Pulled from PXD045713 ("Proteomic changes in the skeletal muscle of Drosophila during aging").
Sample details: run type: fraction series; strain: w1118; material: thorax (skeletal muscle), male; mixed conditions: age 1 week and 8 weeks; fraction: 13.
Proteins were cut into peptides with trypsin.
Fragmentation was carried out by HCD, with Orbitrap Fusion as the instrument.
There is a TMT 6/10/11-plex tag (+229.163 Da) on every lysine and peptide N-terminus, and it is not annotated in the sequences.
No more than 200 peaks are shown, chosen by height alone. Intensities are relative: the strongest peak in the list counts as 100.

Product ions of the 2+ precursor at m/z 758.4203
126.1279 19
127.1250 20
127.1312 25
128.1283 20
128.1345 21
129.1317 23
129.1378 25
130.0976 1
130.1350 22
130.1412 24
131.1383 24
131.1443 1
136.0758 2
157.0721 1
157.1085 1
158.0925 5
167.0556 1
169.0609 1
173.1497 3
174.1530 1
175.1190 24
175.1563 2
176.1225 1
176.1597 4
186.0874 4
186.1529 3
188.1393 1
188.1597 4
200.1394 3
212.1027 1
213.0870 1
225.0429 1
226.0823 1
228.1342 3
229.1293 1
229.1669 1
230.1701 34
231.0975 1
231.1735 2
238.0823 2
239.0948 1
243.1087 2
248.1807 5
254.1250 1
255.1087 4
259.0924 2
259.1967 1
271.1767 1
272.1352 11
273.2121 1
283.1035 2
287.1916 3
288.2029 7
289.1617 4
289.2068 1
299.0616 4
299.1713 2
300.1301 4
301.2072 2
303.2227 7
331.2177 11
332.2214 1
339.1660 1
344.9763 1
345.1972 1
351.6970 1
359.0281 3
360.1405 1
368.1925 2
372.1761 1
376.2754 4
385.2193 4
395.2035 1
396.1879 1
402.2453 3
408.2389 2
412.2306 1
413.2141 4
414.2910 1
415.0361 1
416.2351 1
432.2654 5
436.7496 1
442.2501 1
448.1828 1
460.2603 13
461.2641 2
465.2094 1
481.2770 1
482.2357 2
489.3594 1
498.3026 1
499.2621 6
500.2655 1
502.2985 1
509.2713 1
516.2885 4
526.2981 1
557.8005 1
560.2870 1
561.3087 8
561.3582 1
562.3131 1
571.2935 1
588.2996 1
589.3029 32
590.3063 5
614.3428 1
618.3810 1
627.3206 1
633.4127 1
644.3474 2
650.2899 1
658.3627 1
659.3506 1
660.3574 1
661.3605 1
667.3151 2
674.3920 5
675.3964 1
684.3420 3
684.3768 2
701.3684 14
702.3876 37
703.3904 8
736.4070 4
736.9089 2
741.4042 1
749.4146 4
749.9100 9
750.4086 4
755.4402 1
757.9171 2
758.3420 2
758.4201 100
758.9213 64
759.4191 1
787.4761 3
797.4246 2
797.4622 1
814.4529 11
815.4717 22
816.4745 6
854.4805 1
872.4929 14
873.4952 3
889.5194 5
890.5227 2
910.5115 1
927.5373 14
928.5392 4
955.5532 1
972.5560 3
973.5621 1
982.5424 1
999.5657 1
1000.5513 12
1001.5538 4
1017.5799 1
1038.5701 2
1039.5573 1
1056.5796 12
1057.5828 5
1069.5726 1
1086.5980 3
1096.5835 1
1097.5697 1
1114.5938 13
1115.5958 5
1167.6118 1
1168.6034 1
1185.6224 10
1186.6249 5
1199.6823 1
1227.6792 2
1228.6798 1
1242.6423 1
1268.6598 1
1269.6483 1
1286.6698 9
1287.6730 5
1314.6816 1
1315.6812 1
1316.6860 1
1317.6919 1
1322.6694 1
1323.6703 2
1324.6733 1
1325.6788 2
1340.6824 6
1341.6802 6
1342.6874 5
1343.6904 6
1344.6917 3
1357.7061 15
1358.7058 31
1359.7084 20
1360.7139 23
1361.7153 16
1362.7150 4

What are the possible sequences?
TEELLGQNINR 99%

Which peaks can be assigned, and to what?
y1 175.12
y2 289.16
y3 402.25
y4 516.29
y5 644.35
y6 701.37
y7 814.45
y8 927.54
y9 1056.58
y10 1185.62
b1 331.22
b2 460.26
b3 589.30
b4 702.39
b5 815.47
b6 872.49
b7 1000.55
b8 1114.59
b9 1227.68
y1-H2O 157.11
y1-NH3 158.09
y2-NH3 272.14
y3-NH3 385.22
y4-NH3 499.26
y5-NH3 627.32
y6-NH3 684.34
y7-NH3 797.42
y8-NH3 910.51
y9-H2O 1038.57
y9-NH3 1039.56
y10-H2O 1167.61
b2-H2O 442.25
b3-H2O 571.29
b4-H2O 684.38
b5-H2O 797.46
b6-H2O 854.48
b7-H2O 982.54
b8-H2O 1096.58
b8-NH3 1097.57
a1 303.22
a2 432.27
a3 561.31
a4 674.39
a5 787.48
a7 972.56
a8 1086.60
a9 1199.68
parent-H2O++ 749.41
parent-NH3++ 749.91
parent++ 758.42
int(GQ) 186.09
int(NI-CO) 200.14
int(NI) 228.13
int(EE-CO) 231.10
int(QN) 243.11
int(EE) 259.09
int(LGQ) 299.17
int(GQN) 300.13
int(EEL) 372.18
int(LGQN) 413.21
whole tag 230.17
reporter ion 126.13
reporter ion 127.13
reporter ion 127.13
reporter ion 128.13
reporter ion 128.13
reporter ion 129.13
reporter ion 129.14
reporter ion 130.14
reporter ion 130.14
reporter ion 131.14
reporter ion 131.14
y1 13C 176.12
whole tag 13C 231.17
b1 13C 332.22
b2 13C 461.26
y4-NH3 13C 500.27
a3 13C 562.31
b3 13C 590.31
a4 13C 675.40
b4 13C 703.39
parent-NH3++ 13C 750.41
parent++ 13C 758.92
parent++ 13C2 759.42
b5 13C 816.47
b6 13C 873.50
y8 13C 928.54
a7 13C 973.56
b7 13C 1001.55
y9 13C 1057.58
b8 13C 1115.60
y10 13C 1186.62
b9 13C 1228.68

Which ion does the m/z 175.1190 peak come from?
The peak at m/z 175.1190 is y1: the last residue (R), charge 1+.

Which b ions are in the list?
b1, b2, b3, b4, b5, b6, b7, b8 and b9.